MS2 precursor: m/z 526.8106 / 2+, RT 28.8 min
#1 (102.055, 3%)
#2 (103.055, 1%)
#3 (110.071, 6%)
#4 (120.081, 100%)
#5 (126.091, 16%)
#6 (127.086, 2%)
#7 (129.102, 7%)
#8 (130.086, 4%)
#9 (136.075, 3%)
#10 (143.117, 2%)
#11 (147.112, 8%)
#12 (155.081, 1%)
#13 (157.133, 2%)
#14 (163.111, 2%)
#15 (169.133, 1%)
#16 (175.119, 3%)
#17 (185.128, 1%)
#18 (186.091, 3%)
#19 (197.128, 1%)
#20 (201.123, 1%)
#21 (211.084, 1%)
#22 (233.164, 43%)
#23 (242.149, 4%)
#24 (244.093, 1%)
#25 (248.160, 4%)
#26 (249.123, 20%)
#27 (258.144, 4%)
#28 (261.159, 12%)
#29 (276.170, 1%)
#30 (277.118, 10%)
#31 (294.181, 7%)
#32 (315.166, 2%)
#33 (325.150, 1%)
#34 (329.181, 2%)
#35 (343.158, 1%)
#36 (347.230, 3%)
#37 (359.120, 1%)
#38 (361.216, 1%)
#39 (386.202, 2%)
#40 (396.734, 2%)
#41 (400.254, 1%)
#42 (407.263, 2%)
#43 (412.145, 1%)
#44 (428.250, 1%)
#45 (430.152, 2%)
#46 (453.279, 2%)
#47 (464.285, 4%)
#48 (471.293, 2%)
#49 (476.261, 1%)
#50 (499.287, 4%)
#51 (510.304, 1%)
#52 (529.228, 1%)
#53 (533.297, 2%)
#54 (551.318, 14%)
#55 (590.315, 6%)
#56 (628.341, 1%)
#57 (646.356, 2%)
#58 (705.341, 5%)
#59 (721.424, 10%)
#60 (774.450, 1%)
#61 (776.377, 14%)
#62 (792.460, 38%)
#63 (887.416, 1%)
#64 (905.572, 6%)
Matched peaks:
147.11 → y1
294.18 → y2
407.26 → y3
464.29 → y4
551.32 → y5
721.42 → y6
361.22 → y6++
792.46 → y7
396.73 → y7++
453.28 → y8++
261.16 → b2
646.36 → b6
129.10 → y1-H2O
130.09 → y1-NH3
276.17 → y2-H2O
774.45 → y7-H2O
628.34 → b6-H2O
315.17 → b6-NH3++
233.16 → a2
157.13 → int LA-CO
185.13 → int LA
242.15 → int AK(ac)
258.14 → int K(ac)S
329.18 → int AK(ac)S
386.20 → int AK(ac)SG
428.25 → int K(ac)SGL
120.08 → Imm-F
126.09 → Imm-K(ac)-NH3
143.12 → Imm-K(ac)
Ranked matches:
#1 FLAK(ac)SGLFK (prob. 0.99)
Molecular formula: C52H81N11O12; Monoisotopic mass: 1051.6066 Da; Matched intensity: 71%; Backbone bonds with an ion: 8 of 8; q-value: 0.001; Protein: Acyltransferase (SCO5558, Q9ZBS1); Position in protein: 69-77; Protein's organism: Streptomyces coelicolor

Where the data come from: Sampled organism(s): Streptomyces coelicolor. Conditions of this sample: strain: M145; material: mycelium cells; medium: TSB with 50 mM glucose; time: log phase, 2 days. Enzyme: trypsin. Mass spectrometer Q Exactive HF-X, fragmentation HCD.